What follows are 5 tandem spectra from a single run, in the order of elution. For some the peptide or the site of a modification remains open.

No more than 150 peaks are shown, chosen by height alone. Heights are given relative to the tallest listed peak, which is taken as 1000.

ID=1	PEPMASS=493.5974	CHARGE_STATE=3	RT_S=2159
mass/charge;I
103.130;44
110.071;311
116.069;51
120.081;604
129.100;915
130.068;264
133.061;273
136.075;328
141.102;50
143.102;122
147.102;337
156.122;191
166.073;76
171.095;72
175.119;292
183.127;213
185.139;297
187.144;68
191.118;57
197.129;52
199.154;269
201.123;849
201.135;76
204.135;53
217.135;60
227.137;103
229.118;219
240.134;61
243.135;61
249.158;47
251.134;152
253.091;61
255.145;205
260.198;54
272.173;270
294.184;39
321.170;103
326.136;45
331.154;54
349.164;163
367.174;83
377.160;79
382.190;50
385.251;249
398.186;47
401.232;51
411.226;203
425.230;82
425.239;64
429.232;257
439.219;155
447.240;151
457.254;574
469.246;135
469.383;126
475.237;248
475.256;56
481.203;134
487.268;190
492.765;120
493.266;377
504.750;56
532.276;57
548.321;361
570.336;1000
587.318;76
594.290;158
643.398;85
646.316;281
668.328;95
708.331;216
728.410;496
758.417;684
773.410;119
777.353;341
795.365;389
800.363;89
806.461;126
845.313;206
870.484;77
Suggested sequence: DIDHLNSILANPR as its M+1 isotope, 0.99
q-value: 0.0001
Measured neutral mass: 1477.770 Da (M+1 peak)
Annotated peaks:
110.07	imm H
175.12	y1
201.12	a2
229.12	b2
255.15	y2-NH3
272.17	y2
326.14	b3-H2O
398.19	b7^2
457.25	y4
481.20	b4
493.27	precursor^3
570.34	y5
594.29	b5
708.33	b6
777.35	b7-H2O
795.37	b7

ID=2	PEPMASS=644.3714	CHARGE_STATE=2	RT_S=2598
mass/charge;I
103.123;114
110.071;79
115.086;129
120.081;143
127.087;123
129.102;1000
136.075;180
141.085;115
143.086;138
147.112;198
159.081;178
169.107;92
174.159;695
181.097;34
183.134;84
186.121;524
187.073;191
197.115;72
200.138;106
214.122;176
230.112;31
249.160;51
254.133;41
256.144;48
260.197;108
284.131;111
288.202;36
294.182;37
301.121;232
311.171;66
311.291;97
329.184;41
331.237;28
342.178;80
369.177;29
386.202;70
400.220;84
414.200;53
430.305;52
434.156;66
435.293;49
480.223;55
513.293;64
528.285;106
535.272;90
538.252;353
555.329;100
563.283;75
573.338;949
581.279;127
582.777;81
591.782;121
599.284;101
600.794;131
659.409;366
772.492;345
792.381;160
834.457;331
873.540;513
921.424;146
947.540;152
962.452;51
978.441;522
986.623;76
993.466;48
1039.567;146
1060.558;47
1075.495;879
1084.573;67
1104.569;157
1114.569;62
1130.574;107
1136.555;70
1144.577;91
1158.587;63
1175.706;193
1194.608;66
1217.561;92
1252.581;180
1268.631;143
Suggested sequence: GENLTIAASGILK as its M+1 isotope, 0.90
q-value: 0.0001
Measured neutral mass: 1286.728 Da (M+1 peak)
Annotated peaks:
129.10	y1-H2O
147.11	y1
187.07	b2
260.20	y2
386.20	a4
414.20	b4
430.31	y4
659.41	y7
772.49	y8
873.54	y9
986.62	y10

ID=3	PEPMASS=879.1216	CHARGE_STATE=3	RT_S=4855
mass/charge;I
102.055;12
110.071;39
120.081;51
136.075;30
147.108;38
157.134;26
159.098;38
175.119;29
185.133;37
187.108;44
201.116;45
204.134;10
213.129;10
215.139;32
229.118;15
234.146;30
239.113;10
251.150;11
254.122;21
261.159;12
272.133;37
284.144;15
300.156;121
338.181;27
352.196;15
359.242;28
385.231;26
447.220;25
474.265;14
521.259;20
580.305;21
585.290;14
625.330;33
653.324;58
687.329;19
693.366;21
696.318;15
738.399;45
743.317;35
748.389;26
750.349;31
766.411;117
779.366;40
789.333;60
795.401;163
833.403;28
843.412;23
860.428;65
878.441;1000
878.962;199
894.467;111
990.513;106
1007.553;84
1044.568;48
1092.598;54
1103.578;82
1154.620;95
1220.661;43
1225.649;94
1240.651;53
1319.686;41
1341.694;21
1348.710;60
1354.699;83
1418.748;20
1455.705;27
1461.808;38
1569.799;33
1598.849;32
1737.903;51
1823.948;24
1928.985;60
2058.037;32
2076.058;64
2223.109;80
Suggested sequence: IADIFFSQN[Deamidated]HIQQGTSFLLDALR, 0.70 or IADIFFSQ[Deamidated]NHIQQGTSFLLDALR, 0.25
The doubt is over which residue is modified.
Measured neutral mass: 2634.343 Da
Annotated peaks (first sequence):
110.07	imm H
120.08	imm F
157.13	a2
175.12	y1
300.16	b3
359.24	y3
447.22	int. ADIF
474.27	y4
1092.60	y10
1220.66	y11
1348.71	y12
1461.81	y13
1598.85	y14
1823.95	y16-H2O
1928.99	y17
2058.04	y18-H2O
2076.06	y18
2223.11	y19

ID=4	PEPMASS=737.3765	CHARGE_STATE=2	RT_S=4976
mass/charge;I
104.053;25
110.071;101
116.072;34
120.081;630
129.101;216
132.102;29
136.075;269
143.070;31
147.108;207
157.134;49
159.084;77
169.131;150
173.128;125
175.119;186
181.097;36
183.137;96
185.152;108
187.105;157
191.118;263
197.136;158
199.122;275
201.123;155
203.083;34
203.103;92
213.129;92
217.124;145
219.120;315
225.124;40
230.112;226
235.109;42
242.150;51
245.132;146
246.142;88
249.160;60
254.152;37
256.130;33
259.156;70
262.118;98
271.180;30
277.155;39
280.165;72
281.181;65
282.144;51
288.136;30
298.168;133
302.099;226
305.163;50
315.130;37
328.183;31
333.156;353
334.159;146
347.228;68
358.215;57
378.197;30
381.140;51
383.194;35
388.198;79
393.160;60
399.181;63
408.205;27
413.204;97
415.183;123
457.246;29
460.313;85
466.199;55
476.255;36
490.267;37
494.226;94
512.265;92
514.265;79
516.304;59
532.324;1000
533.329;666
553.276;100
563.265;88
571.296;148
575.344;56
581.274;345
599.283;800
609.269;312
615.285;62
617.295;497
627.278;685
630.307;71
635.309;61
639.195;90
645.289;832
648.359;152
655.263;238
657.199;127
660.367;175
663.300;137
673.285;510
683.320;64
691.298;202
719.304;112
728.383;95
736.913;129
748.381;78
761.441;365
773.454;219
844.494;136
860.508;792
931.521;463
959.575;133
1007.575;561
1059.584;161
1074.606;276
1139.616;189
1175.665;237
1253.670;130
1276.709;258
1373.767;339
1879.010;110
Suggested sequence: ADDLQSALGLDSLR, 0.90
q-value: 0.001
Measured neutral mass: 1472.738 Da
Annotated peaks:
175.12	y1
271.18	y2-NH3
302.10	b3
415.18	b4
490.27	y4
660.37	y6
728.38	precursor-H2O^2
773.45	y7
844.49	y8
931.52	y9
1059.58	y10

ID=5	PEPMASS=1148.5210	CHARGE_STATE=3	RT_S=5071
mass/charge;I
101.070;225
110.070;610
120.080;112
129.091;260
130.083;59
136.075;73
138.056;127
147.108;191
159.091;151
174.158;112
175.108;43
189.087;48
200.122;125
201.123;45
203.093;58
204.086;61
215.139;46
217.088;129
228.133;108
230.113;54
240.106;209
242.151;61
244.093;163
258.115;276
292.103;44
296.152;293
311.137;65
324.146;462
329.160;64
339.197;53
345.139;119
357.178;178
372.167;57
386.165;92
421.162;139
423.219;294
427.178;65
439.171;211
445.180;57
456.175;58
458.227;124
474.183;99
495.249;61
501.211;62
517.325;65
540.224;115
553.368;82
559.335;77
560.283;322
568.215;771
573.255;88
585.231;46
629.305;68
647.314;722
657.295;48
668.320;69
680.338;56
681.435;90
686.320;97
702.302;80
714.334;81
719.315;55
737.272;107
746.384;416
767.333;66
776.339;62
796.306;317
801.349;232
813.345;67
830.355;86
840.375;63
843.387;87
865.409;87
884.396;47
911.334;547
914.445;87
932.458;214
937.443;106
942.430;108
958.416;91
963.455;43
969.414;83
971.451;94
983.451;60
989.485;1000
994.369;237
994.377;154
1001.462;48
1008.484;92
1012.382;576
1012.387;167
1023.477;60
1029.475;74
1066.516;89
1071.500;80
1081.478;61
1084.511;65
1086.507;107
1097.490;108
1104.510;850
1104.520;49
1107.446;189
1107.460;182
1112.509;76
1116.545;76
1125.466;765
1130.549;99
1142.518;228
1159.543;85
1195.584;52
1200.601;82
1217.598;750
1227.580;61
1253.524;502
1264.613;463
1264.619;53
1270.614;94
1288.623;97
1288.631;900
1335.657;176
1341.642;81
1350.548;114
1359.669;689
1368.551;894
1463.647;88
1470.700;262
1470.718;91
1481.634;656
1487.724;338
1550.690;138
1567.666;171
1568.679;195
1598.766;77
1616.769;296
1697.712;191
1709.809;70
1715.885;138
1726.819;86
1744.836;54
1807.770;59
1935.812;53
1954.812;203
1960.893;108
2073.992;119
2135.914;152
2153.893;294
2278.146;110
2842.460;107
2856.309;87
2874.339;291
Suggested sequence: HWDEPMDTLQDLSEQEQAALDGWVSHFEK as its M+2 isotope, 0.99
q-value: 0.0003
Measured neutral mass: 3442.541 Da (M+2 peak)
Annotated peaks:
101.07	imm Q
110.07	imm H
120.08	imm F
159.09	imm W
201.12	int. LS
215.14	int. TL
242.15	int. LQ
244.09	int. QD
296.15	a2
324.15	b2
345.14	int. SEQ
357.18	int. LQD
372.17	int. SHF
386.17	int. QEQ
421.16	b3-H2O
423.22	y3
439.17	b3
456.18	b7^2
458.23	int. DTLQ
474.18	int. SEQE
495.25	y8^2
501.21	int. SHFE
560.28	y4
568.22	b4
629.31	y5-H2O
647.31	y5
680.34	y12^2
686.32	int. PMDTLQ
746.38	y6
796.31	b6
911.33	b7
914.45	y7-H2O
932.46	y7
937.44	y16^2
989.49	y8
994.37	b8-H2O
1012.38	b8
1086.51	y9-H2O
1104.51	y9
1107.46	b9-H2O
1125.47	b9
1217.60	y10
1253.52	b10
1270.61	y11-H2O
1288.63	y11
1350.55	b11-H2O
1359.67	y12
1368.55	b11
1470.70	y13-NH3
1481.63	b12
1487.72	y13
1550.69	y27-H2O^2
1568.68	b13
1598.77	y14-H2O
1616.77	y14
1697.71	b14
1726.82	y15-H2O
1744.84	y15
1807.77	b15-H2O
1954.81	b16
1960.89	y17
2073.99	y18
2135.91	b18-H2O
2153.89	b18
2856.31	y25-H2O
2874.34	y25

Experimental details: The digesting enzyme was trypsin.